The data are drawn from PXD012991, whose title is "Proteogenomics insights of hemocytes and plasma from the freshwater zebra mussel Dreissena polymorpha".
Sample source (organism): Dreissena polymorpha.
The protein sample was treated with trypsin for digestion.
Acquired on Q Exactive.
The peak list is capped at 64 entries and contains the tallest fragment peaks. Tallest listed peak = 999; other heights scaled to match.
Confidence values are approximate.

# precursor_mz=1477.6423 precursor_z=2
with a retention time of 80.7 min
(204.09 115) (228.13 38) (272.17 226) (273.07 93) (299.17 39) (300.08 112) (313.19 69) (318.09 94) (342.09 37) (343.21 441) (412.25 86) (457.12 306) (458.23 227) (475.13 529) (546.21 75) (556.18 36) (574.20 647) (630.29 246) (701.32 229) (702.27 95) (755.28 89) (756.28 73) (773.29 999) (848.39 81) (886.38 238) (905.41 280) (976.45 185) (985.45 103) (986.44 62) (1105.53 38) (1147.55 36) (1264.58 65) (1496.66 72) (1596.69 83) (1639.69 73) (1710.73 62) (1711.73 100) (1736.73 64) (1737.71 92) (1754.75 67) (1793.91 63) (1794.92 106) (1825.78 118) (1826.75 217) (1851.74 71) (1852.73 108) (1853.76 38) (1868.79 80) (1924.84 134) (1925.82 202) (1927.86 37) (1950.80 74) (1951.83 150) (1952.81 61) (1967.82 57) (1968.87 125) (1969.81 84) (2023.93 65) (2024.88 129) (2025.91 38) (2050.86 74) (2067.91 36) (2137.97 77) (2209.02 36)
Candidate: no reliable match